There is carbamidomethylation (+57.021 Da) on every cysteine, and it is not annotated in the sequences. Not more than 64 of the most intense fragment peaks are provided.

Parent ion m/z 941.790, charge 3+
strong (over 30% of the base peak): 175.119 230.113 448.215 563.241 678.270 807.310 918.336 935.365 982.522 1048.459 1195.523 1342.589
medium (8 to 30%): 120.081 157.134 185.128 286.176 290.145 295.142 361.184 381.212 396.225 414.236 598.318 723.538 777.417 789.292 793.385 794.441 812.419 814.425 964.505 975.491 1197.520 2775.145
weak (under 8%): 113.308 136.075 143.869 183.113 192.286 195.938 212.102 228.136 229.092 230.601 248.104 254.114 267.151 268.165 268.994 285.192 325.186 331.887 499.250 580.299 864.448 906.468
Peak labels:
- 175.119: y1 +R
- 290.145: y2 +D
- 361.184: y3 +A
- 448.215: y4 +S
- 563.241: y5 +D
- 678.270: y6 +D
- 807.310: y7 +E
- 935.365: y8 +Q
- 1048.459: y9 +L
- 1195.523: y10 +F
- 1342.589: y11 +F
- 185.128: b2 +AL
- 286.176: b3 +T
- 414.236: b4 +Q
- 598.318: b6 +PS
- 794.441: b8 +PV
- 982.522: b10 +ST
- 918.336: y8-NH3
- 268.165: b3-H2O
- 396.225: b4-H2O
- 777.417: b8-NH3
- 864.448: b9-NH3
- 964.505: b10-H2O
- 157.134: a2
- 212.102: TQ-H2O internal
- 228.136: VQ internal
- 230.113: TQ internal
- 267.151: FF-CO internal
- 295.142: FF internal
- 381.212: PSPV internal
- 499.250: PSSVQ internal
- 120.081: immonium F
Ranking:
1. ALTQPSPVSTPSSVQFFLQEDDSADR selected as M+1 | 90%
Chemical formula: C122H188N32O45 | Taxon: Homo sapiens | Residues whose order the peaks leave open: A1-L2, P5-S6, P7-V8, S9-T10, P11-Q15

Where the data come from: In terms of species, the sample is from Homo sapiens. Protease used: trypsin. Peptides were fragmented with HCD.